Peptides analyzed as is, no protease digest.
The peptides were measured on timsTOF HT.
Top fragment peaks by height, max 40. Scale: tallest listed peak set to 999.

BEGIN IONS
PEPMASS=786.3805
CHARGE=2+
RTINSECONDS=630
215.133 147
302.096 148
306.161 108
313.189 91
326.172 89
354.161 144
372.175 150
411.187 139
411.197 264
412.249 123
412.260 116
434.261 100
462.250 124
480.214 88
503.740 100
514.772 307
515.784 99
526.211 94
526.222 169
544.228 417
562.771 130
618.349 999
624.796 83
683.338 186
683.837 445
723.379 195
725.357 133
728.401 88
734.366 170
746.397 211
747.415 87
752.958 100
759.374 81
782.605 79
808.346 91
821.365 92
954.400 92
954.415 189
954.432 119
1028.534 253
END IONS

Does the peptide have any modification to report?
Nope.

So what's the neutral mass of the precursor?
The value is 1570.746 Da, the product of (m/z − 1.00728) and 2.

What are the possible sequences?
ELEGDPGQQPSKVTS
P(correct): 99%

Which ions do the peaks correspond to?
y3 = 306.161, y4 = 434.261, y6 = 618.349, y7 = 746.397, y10 = 1028.534, y10^2 = 514.772, b3 = 372.175, b5 = 544.228, b9 = 954.415, b13^2 = 683.338, y7-H2O = 728.401, b3-H2O = 354.161, b4-H2O = 411.187, b5-H2O = 526.211, b8-H2O = 808.346, b12-H2O^2 = 624.796, b14-NH3^2 = 725.357, internal-EGD = 302.096, internal-PSK = 313.189, internal-PGQQ = 411.197

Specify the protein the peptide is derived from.
Uncharacterized protein C5orf46 homolog (Gm94, Q3V2D2), residues 79 to 93.

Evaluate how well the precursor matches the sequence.
m/z calculated: 786.3810. Resulting error: -0.7 ppm.